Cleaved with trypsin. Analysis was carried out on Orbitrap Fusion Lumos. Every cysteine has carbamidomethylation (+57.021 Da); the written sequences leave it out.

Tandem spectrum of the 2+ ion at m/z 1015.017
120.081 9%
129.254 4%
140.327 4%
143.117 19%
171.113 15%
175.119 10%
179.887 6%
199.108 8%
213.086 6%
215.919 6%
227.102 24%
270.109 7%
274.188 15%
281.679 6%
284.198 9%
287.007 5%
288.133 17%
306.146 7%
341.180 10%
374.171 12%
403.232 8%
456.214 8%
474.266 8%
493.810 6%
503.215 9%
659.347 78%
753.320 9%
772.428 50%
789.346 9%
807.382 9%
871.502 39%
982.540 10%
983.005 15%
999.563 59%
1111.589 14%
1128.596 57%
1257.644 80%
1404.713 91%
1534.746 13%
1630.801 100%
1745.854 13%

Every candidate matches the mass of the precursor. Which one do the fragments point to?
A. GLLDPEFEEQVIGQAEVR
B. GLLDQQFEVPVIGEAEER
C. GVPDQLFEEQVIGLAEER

The answer is A. Ion types: b and y; matched: 15 for A, 5 for B and 1 for C.

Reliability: secure, 99%
Peaks accounted for:
m/z 120.08: immonium F
m/z 143.12: a2
m/z 171.11: b2
m/z 175.12: y1
m/z 199.11: internal-PE-28
m/z 213.09: internal-DP
m/z 227.10: internal-PE
m/z 274.19: y2
m/z 284.20: b3
m/z 374.17: internal-PEF
m/z 403.23: y3
m/z 474.27: y4
m/z 503.22: internal-PEFE
m/z 659.35: y6
m/z 772.43: y7
m/z 807.38: y14-17^2+
m/z 871.50: y8
m/z 982.54: y9-17
m/z 999.56: y9
m/z 1111.59: y10-17
m/z 1128.60: y10
m/z 1257.64: y11
m/z 1404.71: y12
m/z 1630.80: y14
m/z 1745.85: y15